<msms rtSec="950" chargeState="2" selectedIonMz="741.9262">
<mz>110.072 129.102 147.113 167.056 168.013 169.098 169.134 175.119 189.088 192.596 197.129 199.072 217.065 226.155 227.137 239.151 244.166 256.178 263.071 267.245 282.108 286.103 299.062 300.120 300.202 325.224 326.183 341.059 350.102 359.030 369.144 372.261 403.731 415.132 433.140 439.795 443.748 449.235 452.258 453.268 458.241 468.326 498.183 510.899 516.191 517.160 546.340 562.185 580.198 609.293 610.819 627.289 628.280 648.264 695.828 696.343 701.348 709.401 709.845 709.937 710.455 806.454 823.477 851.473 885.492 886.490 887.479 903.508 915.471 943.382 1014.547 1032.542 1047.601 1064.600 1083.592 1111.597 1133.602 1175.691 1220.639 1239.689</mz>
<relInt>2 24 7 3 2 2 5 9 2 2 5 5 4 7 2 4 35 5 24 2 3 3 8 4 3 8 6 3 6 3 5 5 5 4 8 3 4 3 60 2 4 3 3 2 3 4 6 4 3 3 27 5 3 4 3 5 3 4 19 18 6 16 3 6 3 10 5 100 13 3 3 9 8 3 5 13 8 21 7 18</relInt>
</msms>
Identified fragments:
* 147.113 = y1 +K
* 244.166 = y2 +P
* 372.261 = y3 +K
* 256.178 = b2 +VR
* 915.471 = b9
* 458.241 = b9++
* 1111.597 = b11 +PV
* 1239.689 = b12 +K
* 129.102 = y1-H2O
* 226.155 = y2-H2O
* 227.137 = y2-NH3
* 239.151 = b2-NH3
* 851.473 = b9-CH4SO
* 449.235 = b9-H2O++
* 1047.601 = b11-CH4SO
* 1175.691 = b12-CH4SO
* 887.479 = a9
Likeliest peptide: VRPAATM(+15.99)TAPVKPK
ID confidence: fairly confident, 90%
Mods: oxidation on M7 | Formula: C65H115N19O18S | Theoretical neutral mass: 1481.8388 Da | Mass error: -0.7 ppm | Intensity explained: 27% | Bonds covered: 5 of 13 | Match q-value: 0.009 | From protein: 205 kDa microtubule-associated protein (Map205, P23226) | Residues: 972-985 | Protein's organism: Drosophila melanogaster | Observed mass: 1481.838 Da

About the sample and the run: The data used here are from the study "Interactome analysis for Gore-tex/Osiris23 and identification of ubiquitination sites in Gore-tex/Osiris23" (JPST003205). The sample was prepared from Drosophila melanogaster. Recorded for this sample: strain: Schneider 2 (S2) cells; material: cultured cells; medium: Sf-900II serum-free medium. The enzyme used for digestion was trypsin.